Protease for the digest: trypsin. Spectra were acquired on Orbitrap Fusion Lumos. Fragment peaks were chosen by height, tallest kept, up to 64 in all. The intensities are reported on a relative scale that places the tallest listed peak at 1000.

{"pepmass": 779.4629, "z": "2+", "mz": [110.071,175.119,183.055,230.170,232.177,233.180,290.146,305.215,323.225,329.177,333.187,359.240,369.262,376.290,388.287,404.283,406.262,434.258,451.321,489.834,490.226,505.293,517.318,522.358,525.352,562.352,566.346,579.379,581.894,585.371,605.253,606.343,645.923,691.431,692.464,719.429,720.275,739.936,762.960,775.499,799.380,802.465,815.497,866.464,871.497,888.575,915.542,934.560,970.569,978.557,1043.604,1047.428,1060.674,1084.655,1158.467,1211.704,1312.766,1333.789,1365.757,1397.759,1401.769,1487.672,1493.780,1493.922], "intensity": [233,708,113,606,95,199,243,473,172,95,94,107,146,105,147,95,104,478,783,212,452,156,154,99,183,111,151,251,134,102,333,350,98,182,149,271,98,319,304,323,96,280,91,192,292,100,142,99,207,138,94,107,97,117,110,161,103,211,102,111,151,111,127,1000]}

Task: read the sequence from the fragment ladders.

The uncharged mass of the precursor at m/z 779.4629 (2+) is 1556.911 Da.

y series, read from the C-terminus, starting from water plus a proton (19.018):
y1 451.321: +432.303 = K(+304.21)
y2 579.379: +128.058 = Q
y3 692.464: +113.085 = L/I
Subtract the last y ion from the whole peptide (MH+): 865.45 = a gap that this step does not resolve

Beginning at a proton (1.007), read the b ions from the N-terminus:
b1 434.258: +433.251 = E with the terminal +304.21
b2 505.293: +71.035 = A
b3 606.343: +101.050 = T
b4 719.429: +113.086 = L/I
b5 866.464: +147.035 = M(+15.99)
From the final b ion to the full peptide (MH+, water subtracted): 673.44 = a gap that this step does not resolve

Match = [+304.2071]-EATIM[+15.9949]IQK[+304.2071], mass (calc.) = 1556.909 Da. The ladders do not distinguish L from I.

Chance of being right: 0.99
Marked peaks:
451.321  y1
579.379  y2
692.464  y3
434.258  b1
505.293  b2
606.343  b3
719.429  b4
866.464  b5
562.352  y2-NH3
775.499  y4-CH4SO
1060.674  y7-CH4SO
802.465  b5-CH4SO
1043.604  b7-CH4SO
406.262  a1
691.431  a4
305.215  whole tag